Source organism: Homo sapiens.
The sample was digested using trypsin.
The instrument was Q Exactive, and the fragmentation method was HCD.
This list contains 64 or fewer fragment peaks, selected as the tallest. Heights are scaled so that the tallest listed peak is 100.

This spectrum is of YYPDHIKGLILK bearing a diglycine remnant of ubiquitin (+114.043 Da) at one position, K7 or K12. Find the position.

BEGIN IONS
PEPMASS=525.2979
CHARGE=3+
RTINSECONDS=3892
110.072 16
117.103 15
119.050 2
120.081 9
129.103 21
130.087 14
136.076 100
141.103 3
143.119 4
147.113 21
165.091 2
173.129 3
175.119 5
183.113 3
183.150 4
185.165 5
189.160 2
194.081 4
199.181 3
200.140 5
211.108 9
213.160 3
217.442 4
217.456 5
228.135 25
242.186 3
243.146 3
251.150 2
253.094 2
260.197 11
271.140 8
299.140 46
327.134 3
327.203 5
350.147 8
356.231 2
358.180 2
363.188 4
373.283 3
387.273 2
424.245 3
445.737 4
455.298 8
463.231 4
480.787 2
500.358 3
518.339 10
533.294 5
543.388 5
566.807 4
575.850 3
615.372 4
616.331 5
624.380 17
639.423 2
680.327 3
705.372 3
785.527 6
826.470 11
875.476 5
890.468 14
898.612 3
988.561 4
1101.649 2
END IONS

Site = K7; peptide = YYPDHIK(gg)GLILK. Agreement with y1 at 147.113, y2 at 260.197 and y5 at 543.388 is found for K7 but not for K12.

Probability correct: 99%
Labelled peaks:
y1	147.113
y2	260.197
y3	373.283
y5	543.388
y6	785.527
y7	898.612
y8++	518.339
y9++	575.850
y10++	624.380
b2	327.134
y1-H2O	129.103
y1-NH3	130.087
y2-H2O	242.186
y10-H2O++	615.372
a2	299.140
internal HI	251.150
internal DH	253.094
internal PDH	350.147
internal IK(gg)	356.231
internal PDHI	463.231
internal PDHIK(gg)	705.372
Imm-H	110.072
Imm-Y	136.076